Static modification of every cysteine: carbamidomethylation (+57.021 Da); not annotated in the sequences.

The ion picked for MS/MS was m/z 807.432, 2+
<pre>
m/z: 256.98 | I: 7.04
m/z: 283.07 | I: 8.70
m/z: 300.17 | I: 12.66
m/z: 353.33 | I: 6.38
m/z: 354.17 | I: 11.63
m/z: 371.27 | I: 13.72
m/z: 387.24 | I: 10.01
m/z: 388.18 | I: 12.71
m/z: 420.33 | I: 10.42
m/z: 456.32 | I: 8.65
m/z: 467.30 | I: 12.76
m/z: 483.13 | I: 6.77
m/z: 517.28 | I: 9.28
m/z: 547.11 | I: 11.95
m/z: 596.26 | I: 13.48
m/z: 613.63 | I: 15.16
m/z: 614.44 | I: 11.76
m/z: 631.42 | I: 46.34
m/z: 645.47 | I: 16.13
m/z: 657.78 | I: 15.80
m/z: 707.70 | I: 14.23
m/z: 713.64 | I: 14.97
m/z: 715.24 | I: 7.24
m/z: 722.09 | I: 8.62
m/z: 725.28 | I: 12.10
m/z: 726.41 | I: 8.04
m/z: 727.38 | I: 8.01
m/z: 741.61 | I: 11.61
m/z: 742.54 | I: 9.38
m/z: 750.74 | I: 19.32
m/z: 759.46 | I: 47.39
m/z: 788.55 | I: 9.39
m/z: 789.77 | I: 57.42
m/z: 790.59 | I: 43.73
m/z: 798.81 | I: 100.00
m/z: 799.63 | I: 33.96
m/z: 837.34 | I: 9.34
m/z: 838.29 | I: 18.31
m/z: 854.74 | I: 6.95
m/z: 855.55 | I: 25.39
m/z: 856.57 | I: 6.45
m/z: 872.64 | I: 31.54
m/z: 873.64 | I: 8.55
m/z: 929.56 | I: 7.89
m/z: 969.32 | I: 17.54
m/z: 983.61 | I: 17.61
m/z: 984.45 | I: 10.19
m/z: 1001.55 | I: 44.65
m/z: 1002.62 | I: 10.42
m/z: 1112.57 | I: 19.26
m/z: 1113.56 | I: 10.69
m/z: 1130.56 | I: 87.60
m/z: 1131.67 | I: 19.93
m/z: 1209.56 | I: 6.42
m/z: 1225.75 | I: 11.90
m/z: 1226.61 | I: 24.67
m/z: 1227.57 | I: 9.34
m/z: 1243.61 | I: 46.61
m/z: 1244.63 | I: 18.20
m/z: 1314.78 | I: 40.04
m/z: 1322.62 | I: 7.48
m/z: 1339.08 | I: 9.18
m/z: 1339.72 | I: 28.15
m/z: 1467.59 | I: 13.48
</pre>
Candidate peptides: {"NGQAIEELKNEIQK": "99%"}
Molecular formula: C68H116N20O25
Intensity explained: 72%
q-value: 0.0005
From protein: Small ribosomal subunit protein uS3 (rpsC, A0A136WCR6)
Protein positions: 79-92
Measured neutral mass: 1612.849 Da
Residues whose order the peaks leave open: none
Annotation: {"283.07": "b3-17", "300.17": "b3", "353.33": "b4-18", "354.17": "b4-17", "371.27": "b4", "388.18": "y3", "456.32": "a5", "467.30": "b5-17", "517.28": "y4", "596.26": "b6-17", "631.42": "y5", "722.09": "y12^2", "725.28": "b7-17", "741.61": "y13-18^2 or y6-18", "750.74": "y13^2", "759.46": "y6", "798.81": "p-18^2", "837.34": "b8-18", "838.29": "b8-17", "854.74": "y7-18", "855.55": "b8", "856.57": "b8 isotope", "872.64": "y7", "873.64": "y7 isotope", "983.61": "b9", "984.45": "b9 isotope", "1001.55": "y8", "1002.62": "y8 isotope", "1112.57": "y9-18", "1113.56": "y9-18 isotope", "1130.56": "y9", "1131.67": "y9 isotope", "1209.56": "b11-17", "1225.75": "y10-18", "1226.61": "b11", "1227.57": "b11 isotope", "1243.61": "y10", "1244.63": "y10 isotope", "1314.78": "y11", "1322.62": "b12-17", "1339.72": "b12", "1467.59": "b13"}

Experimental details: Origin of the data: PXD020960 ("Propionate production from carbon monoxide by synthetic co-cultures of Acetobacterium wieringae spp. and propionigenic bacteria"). Species listed for the study: Acetobacterium wieringae and Anaerotignum neopropionicum DSM 3847. Conditions of this sample: strain: Acetobacterium wieringae strain JM + Anaerotignum neopropionicum DSM 3847; material: cell pellet; treatment: carbon monoxide with 20 mM acetate; medium: basal medium with 1 mM formate, 0.1 g/L yeast extract, 20 mM acetate, CO/N2/CO2 (50:30:20) headspace; time: day 15; extract: SDS lysate, in-gel trypsin digest; fraction: gel slice 3. The protein sample was treated with trypsin for digestion. Instrument = LTQ Orbitrap; fragmentation = CID. Expect fragment mass errors of up to 0.5 m/z.